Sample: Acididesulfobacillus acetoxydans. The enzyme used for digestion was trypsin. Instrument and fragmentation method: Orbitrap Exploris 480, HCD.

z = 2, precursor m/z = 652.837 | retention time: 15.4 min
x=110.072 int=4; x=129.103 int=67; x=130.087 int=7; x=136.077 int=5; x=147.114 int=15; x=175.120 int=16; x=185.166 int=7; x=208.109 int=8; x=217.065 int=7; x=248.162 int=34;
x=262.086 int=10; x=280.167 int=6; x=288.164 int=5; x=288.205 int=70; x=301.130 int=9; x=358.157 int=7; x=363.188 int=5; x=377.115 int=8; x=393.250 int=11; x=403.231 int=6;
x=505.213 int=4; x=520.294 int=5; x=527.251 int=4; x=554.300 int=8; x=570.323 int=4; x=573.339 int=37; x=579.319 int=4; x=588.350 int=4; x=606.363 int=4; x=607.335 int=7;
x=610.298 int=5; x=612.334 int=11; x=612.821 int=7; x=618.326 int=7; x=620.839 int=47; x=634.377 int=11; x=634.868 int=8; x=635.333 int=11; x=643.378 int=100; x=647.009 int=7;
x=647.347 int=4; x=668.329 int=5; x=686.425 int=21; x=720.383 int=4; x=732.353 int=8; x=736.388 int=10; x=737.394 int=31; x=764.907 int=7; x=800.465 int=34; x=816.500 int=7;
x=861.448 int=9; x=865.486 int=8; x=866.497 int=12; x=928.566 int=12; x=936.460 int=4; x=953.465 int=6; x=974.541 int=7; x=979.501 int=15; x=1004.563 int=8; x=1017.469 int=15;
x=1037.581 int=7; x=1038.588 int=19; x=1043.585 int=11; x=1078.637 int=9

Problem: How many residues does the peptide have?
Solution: The peptide has 11 residues.

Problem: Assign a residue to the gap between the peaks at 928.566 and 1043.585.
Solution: For a gap of 115.019, the match is aspartate (D), with residue mass 115.027.

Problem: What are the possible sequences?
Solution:
  M(ox)NDKNIGLDLR, 0.99

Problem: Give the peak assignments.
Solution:
288.205	y2+
620.839	precursor-CH4SO++
573.339	y5+
800.465	y7+
686.425	y6+
175.120	y1+
1017.469	b9+
928.566	y8+
1043.585	y9+
262.086	b2+
301.130	b5-H2O++
377.115	b3+
358.157	b6-NH3++
403.231	y3+
505.213	b4+
579.319	y10++
570.323	y10-H2O++

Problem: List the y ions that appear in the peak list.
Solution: y1, y2, y3, y5, y6, y7, y8, y9 and y10.

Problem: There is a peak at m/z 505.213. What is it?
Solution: m/z 505.213 is due to b4+, that is, the first 4 residues (MNDK), charge 1+.

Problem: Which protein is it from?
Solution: DegT/DnrJ/EryC1/StrS aminotransferase family (DEACI_2050, A0A8S0W5I8), residues 8 to 18.

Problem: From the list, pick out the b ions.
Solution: b2, b3, b4 and b9.